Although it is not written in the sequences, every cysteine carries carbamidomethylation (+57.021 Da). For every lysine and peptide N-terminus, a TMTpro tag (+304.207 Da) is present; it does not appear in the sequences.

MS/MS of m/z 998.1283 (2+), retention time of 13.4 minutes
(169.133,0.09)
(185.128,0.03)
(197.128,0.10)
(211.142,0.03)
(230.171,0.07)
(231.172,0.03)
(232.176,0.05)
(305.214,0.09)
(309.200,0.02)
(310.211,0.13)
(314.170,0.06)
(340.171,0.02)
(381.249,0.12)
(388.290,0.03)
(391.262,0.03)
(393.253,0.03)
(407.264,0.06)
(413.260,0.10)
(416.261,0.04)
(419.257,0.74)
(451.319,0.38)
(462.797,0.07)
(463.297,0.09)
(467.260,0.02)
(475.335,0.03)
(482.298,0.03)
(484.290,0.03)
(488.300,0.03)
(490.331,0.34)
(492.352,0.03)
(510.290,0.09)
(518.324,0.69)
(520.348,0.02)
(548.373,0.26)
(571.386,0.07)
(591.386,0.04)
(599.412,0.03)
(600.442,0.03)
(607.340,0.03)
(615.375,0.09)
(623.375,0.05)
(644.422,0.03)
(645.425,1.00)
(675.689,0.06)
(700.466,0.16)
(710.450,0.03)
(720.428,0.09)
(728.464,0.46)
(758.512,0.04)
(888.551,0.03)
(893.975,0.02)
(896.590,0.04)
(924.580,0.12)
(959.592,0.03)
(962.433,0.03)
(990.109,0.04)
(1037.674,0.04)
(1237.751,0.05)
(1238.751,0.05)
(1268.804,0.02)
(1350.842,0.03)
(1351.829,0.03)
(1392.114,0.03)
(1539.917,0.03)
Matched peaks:
451.319	y1
548.373	y2
645.425	y3
758.512	y4
419.257	b1
518.324	b2
615.375	b3
728.464	b4
924.580	b6
1037.674	b7
1237.751	b9
1350.842	b10
710.450	b4-H2O
391.262	a1
490.331	a2
700.466	a4
896.590	a6
169.133	int VP-CO
185.128	int IA
197.128	int VP
211.142	int PL
310.211	int VPL
314.170	int IAE
381.249	int PVIA
407.264	int VPLP
510.290	int PVIAE
520.348	int PLPVI
591.386	int PLPVIA
623.375	int PVIAEL
305.214	tag ion
1238.751	b9 13C
Matches:
- NVPLPVIAELPPK [secure, 99%]
Chemical formula: C82[13C]14H161N17[15N]4O23; Error: -0.2 ppm; Intensity explained: 81%; Backbone bonds with an ion: 10 of 12; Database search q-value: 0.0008

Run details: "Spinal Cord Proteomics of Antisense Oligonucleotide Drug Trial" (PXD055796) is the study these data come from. The sample was obtained from Homo sapiens. The sample was digested using trypsin. Instrument and fragmentation method: Orbitrap Astral, HCD.